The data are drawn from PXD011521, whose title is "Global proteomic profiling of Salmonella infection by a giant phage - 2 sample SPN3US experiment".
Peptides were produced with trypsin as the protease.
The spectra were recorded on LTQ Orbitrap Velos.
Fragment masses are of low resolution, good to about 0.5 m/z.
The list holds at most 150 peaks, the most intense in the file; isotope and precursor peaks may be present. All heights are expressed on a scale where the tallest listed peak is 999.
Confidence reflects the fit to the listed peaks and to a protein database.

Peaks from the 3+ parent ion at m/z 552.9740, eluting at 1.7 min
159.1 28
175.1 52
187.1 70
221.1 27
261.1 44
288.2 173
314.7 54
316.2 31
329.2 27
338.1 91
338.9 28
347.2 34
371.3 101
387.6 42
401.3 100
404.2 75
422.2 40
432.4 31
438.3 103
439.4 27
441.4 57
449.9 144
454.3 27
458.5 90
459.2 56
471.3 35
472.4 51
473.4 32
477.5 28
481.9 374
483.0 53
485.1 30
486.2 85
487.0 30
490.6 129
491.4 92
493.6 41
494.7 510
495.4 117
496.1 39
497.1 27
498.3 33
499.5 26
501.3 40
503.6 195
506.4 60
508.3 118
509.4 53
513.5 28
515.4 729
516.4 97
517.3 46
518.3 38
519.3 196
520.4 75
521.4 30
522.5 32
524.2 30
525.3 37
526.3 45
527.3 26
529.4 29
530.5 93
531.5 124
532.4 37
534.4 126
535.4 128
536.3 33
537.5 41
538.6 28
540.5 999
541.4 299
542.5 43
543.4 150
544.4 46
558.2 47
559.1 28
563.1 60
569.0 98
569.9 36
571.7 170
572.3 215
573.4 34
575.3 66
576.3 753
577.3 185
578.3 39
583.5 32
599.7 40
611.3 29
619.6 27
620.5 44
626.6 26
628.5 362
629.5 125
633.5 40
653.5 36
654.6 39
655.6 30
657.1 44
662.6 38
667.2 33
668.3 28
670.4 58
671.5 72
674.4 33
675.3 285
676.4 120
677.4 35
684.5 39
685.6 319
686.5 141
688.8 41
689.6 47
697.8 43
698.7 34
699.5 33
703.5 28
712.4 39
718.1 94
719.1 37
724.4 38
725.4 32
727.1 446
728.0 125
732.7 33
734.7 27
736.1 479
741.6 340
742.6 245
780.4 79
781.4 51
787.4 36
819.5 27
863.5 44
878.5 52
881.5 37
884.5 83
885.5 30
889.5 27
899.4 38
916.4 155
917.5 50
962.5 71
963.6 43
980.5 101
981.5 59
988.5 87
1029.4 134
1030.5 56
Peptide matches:
  SVEE(me)LNTELLNLLR | 0.60
  SVE(me)ELNTELLNLLR | 0.25
The doubt is over which residue is modified.
Neutral mass: 1655.900 Da
Assigned peaks (best match):
m/z 175.1: y(1)
m/z 187.1: b(2)
m/z 288.2: y(2)
m/z 316.2: b(3)
m/z 371.3: y(6)^2
m/z 401.3: y(3)
m/z 449.9: b(8)-H2O^2
m/z 459.2: b(4)
m/z 515.4: y(4)
m/z 516.4: y(4) 13C
m/z 543.4: y(9)^2
m/z 572.3: b(5)
m/z 573.4: b(5) 13C
m/z 628.5: y(5)
m/z 629.5: y(5) 13C
m/z 685.6: b(12)^2
m/z 727.1: y(12)-H2O^2
m/z 736.1: y(12)^2
m/z 741.6: y(6)
m/z 787.4: b(7)
m/z 916.4: b(8)
m/z 917.5: b(8) 13C
m/z 1029.4: b(9)
m/z 1030.5: b(9) 13C